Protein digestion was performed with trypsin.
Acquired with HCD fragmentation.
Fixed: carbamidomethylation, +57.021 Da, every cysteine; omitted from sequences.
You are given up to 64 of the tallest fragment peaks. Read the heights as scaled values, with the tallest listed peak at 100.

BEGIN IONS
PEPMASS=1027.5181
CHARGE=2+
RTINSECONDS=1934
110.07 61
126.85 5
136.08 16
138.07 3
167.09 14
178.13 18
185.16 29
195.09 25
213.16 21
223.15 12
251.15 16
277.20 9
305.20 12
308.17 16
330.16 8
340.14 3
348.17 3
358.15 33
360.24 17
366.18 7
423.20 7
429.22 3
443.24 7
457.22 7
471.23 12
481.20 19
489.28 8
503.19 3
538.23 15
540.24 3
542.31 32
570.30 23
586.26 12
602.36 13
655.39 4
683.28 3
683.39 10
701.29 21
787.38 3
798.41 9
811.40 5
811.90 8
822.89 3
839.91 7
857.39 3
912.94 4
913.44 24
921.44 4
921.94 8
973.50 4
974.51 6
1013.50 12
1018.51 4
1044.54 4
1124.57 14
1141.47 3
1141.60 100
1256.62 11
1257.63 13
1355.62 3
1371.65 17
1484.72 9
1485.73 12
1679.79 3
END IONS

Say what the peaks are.
110.07 [imm H], 136.08 [imm Y], 167.09 [internal GH-CO], 185.16 [a2], 195.09 [internal GH], 213.16 [b2], 223.15 [internal HL-CO], 251.15 [internal HL], 308.17 [internal GHL], 358.15 [internal YGH], 360.24 [y3], 366.18 [internal HLD], 423.20 [internal GHLD], 457.22 [internal VYGH], 471.23 [internal YGHL], 481.20 [internal HLDD], 489.28 [y4], 540.24 [internal PANQE], 542.31 [a5], 570.30 [b5], 602.36 [y5], 655.39 [a6], 683.39 [b6], 798.41 [b7], 811.40 [y14²⁺], 811.90 [y14²⁺ isotope], 839.91 [y15²⁺], 912.94 [y16-NH3²⁺], 913.44 [b8], 921.44 [y16²⁺], 921.94 [y16²⁺ isotope], 973.50 [y8], 1018.51 [prec-H2O²⁺], 1044.54 [y9], 1124.57 [y10-NH3], 1141.60 [y10], 1256.62 [y11], 1257.63 [y11 isotope], 1371.65 [y12], 1484.72 [y13], 1485.73 [y13 isotope]

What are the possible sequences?
IVYGHLDDPANQEIERGK (prob. 0.99)

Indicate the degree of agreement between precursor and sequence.
Using the theoretical m/z of 1027.5187, one obtains an error of -0.6 ppm.

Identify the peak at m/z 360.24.
Ion y3 is the peak at m/z 360.24: the last 3 residues (RGK), charge 1+.

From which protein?
Aconitate hydratase, mitochondrial (Aco2, Q99KI0), residues 69 to 86.